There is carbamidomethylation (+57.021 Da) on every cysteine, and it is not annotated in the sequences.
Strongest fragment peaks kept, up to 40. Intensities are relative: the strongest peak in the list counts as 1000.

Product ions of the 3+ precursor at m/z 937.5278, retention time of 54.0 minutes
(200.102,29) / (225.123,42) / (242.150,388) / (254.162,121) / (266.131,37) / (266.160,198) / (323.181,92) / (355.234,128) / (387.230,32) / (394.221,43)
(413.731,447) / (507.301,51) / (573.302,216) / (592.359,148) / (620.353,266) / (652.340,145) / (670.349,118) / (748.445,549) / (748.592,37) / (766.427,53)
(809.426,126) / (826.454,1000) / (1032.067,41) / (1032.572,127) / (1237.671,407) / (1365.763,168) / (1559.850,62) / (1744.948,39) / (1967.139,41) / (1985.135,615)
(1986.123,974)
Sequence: IQLAGHKPLGLVGGSTGLIGDPRPTAER (0.55)
What each peak is:
  826.454 y7
  1986.123 b21 M+1
  1985.135 b21
  748.445 b7
  413.731 y7++
  242.150 b2
  620.353 b6
  573.302 y5
  266.160 int(HK)
  592.359 a6
  652.340 int(PRPTAE)
  355.234 b3
  809.426 y7-NH3
  254.162 int(PR)
  323.181 int(GHK)
  394.221 int(AGHK)
  225.123 b2-NH3
  1032.067 y21++

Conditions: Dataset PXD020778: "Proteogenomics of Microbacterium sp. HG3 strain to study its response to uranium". Species of origin: Microbacterium sp. The peptides result from digestion with trypsin. Data acquired on Q Exactive HF.